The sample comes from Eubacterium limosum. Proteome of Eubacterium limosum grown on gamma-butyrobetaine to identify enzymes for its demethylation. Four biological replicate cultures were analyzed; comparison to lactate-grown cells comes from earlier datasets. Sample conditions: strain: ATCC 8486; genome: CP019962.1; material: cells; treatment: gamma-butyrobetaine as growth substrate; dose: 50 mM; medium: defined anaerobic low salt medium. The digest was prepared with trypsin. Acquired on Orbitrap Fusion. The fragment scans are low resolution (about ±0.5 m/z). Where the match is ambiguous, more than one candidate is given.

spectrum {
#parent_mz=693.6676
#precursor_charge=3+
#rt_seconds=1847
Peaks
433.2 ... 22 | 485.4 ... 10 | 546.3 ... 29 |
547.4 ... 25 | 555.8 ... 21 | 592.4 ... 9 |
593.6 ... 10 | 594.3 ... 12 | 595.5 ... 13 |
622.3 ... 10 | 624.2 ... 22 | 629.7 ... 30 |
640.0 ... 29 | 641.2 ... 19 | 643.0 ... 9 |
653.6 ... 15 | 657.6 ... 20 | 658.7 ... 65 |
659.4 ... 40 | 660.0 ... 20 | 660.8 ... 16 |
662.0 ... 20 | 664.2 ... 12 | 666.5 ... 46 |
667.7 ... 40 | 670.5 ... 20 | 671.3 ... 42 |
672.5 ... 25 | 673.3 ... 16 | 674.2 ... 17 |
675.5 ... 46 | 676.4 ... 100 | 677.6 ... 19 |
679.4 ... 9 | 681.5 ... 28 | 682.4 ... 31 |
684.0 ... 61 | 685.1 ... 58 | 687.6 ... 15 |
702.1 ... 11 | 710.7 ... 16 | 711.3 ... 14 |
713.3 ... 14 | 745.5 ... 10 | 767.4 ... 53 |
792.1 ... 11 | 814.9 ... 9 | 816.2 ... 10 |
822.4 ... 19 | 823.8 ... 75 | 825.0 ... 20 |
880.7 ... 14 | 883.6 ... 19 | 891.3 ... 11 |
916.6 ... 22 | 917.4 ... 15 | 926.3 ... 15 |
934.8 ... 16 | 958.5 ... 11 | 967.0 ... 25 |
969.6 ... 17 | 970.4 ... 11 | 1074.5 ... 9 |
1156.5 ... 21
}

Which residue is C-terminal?
Lysine (K)

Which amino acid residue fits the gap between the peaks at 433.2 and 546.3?
With a residue mass of 113.1, leucine or isoleucine (L/I) matches the gap of 113.1.

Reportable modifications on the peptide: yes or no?
No reportable modification.

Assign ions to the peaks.
433.2 y4; 546.3 y5 +I; 659.4 y6 +I; 822.4 y7 +Y; 969.6 y8 +F; 485.4 y8(2+); 555.8 b9(2+); 710.7 b11(2+) +FY; 767.4 b12(2+) +I; 823.8 b13(2+) +I; 916.6 b15(2+) +NA; 967.0 b16(2+) +T; 814.9 y14(2+) or b13-H2O(2+); 970.4 y8 13C

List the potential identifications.
RYMAENDTEFYIINATK [99%]

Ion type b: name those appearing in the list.
b9, b11, b12, b13, b15 and b16.

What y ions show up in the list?
y4, y5, y6, y7 and y8.

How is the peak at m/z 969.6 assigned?
The ion at m/z 969.6 is y8, corresponding to the last 8 residues (FYIINATK), charge 1+.

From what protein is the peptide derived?
Pyruvate:ferredoxin oxidoreductase (nifJ, A0AAC9W427), residues 530 to 546.